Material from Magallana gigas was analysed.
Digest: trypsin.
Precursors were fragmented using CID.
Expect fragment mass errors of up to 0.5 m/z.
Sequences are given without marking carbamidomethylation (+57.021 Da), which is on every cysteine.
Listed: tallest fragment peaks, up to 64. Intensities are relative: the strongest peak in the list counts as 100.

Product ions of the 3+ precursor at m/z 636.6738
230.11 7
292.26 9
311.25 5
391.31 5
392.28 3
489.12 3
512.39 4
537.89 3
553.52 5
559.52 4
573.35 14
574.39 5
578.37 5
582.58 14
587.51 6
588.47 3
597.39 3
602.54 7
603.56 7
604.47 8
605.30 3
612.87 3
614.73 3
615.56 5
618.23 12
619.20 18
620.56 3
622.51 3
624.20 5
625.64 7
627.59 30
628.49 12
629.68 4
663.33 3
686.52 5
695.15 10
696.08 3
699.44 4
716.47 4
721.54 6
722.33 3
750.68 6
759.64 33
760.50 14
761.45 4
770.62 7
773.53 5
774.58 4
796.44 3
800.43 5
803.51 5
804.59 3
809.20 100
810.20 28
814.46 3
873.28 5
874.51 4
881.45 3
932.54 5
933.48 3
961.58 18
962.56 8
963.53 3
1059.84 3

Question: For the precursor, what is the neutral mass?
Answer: Applying (m/z − 1.00728) × 3 yields 1907.000 Da.

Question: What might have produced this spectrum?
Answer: YKVEIASGKESEANLAAK (confidence 99%)

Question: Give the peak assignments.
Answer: 587.51 -> y6, 716.47 -> y7 +E, 803.51 -> y8 +S, 932.54 -> y9 +E, 559.52 -> y11^2 +GK, 695.15 -> y14^2 +IAS, 759.64 -> y15^2 +E, 809.20 -> y16^2 +V, 292.26 -> b2 +YK, 391.31 -> b3 +V, 553.52 -> b10^2, 773.53 -> b7-18, 804.59 -> y8 iso1, 933.48 -> y9 iso1